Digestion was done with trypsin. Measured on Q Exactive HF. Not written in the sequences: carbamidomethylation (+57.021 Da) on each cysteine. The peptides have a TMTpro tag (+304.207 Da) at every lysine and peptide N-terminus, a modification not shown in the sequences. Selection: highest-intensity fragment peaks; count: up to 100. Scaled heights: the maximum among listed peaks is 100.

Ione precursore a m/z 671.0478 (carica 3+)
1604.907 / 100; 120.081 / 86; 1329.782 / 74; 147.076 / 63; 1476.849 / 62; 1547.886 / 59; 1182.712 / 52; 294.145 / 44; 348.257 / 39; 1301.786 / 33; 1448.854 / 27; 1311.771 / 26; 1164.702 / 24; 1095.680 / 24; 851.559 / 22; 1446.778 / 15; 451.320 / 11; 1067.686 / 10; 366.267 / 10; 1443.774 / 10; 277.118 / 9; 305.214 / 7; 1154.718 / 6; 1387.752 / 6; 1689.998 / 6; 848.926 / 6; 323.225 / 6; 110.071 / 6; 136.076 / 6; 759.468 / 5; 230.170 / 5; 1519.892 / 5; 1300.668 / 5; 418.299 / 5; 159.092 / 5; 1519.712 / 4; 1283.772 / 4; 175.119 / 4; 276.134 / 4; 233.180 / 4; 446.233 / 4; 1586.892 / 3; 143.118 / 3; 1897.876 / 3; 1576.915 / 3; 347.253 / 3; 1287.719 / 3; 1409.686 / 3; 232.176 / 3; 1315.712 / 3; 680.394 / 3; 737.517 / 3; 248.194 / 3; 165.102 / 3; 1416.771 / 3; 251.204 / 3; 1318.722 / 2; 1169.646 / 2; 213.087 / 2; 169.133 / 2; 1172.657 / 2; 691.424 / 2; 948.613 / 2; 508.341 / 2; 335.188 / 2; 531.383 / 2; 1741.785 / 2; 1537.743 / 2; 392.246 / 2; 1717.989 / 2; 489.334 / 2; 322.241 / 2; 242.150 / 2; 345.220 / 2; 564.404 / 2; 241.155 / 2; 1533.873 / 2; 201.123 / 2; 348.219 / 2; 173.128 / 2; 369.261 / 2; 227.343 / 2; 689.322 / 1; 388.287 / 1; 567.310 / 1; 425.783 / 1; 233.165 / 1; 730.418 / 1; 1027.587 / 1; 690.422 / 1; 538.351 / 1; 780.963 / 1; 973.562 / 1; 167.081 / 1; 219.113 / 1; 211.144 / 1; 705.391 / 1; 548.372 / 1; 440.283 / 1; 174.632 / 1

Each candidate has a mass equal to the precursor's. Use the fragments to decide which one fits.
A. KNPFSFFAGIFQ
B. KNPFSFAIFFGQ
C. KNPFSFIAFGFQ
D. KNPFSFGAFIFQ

KNPFSFFAGIFQ, labeled A. Tally of matched b and y ions: 13 for A, 8 for B, 10 for C and 11 for D.

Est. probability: 99%
Marked peaks:
147.076 → y1 +Q
294.145 → y2 +F
737.517 → b1 +K
369.261 → b1 2+
851.559 → b2 +N
948.613 → b3 +P
1095.680 → b4 +F
1182.712 → b5 +S
1329.782 → b6 +F
1476.849 → b7 +F
1547.886 → b8 +A
1604.907 → b9 +G
1717.989 → b10 +I
276.134 → y2-H2O
277.118 → y2-NH3
1164.702 → b5-H2O
1311.771 → b6-H2O
730.418 → b7-NH3 2+
1586.892 → b9-H2O
1067.686 → a4
1154.718 → a5
1301.786 → a6
1448.854 → a7
1519.892 → a8
1576.915 → a9
1689.998 → a10
219.113 → int FA
242.150 → int AGI
120.081 → imm(F)
305.214 → whole tag